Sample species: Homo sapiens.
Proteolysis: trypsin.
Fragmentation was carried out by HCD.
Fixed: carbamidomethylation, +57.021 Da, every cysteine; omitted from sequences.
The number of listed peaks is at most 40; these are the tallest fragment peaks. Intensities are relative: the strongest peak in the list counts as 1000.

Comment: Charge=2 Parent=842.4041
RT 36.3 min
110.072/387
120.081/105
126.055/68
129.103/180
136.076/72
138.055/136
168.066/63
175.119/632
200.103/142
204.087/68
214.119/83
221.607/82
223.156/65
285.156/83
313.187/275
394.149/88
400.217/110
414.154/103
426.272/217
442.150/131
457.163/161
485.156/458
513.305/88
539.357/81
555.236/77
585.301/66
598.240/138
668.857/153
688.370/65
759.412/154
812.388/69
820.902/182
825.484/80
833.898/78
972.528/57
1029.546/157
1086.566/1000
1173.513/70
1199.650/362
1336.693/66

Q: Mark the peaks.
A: 175.12 [y1 +R], 688.37 [y7], 759.41 [y8 +A], 972.53 [y10 +NV], 1029.55 [y11 +G], 1086.57 [y12 +G], 1199.65 [y13 +I], 668.86 [y14++ +H], 485.16 [b4], 598.24 [b5 +I], 457.16 [a4], 833.90 [p-NH3++], 214.12 [internal NV], 285.16 [internal NVA], 110.07 [H immonium]

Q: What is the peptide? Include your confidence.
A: (+43.01)-GSCHIGGNVATNAGGLR 0.99

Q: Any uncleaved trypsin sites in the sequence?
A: There are none.